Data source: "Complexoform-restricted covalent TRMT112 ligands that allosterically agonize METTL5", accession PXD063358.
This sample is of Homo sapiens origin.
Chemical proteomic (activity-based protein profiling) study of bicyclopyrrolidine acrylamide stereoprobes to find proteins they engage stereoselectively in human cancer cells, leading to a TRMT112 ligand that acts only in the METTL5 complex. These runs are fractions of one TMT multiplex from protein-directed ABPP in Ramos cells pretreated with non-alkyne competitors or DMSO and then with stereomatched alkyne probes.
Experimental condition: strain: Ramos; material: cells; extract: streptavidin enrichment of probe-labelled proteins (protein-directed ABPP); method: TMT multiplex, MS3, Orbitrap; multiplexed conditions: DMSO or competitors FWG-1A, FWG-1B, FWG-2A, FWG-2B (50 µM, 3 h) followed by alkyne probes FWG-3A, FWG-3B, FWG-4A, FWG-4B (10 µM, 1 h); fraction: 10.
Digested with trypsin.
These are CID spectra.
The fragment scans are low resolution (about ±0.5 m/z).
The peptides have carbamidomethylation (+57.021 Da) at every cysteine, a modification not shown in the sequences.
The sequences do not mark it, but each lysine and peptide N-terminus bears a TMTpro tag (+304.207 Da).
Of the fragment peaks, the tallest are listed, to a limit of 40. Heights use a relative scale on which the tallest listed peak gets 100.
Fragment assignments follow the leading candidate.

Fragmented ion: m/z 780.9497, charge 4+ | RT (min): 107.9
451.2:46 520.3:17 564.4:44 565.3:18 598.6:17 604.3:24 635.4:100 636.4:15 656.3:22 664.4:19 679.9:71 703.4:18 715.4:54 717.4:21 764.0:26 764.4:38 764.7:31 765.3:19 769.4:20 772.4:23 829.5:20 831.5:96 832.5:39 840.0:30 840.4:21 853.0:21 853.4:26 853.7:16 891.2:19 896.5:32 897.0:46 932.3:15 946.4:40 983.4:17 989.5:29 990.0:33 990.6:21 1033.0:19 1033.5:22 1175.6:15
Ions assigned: y(1) 451.2, y(2) 564.4, y(3) 635.4, y(4) 772.4, y(10)^2 703.4, y(12)^2 840.0, y(13)^2 897.0, y(14)^2 946.4, y(15)^2 990.0, y(16)^2 1033.5, y(18)^3 764.4, b(3) 604.3, b(4) 717.4, b(5) 831.5, b(15)^2 983.4, b(19)^2 1175.6, b(20)^3 829.5, b(21)^3 853.4, b(12)-H2O^2 769.4, y(2)+i 565.3, y(3)+i 636.4, b(5)+i 832.5
Sequence: ALDINPQSSVLLCHIGVVQHALK - 99%
Mods: only the fixed ones; Molecular formula: C127[13C]14H236N34[15N]4O38S; Share of listed intensity explained: 62%; From protein: Cell division cycle protein 27 homolog (CDC27, P30260); Protein's organism: Homo sapiens; Order taken from the database: A1-D3, P6-Q7, L12-C13, H14-I15, G16-Q19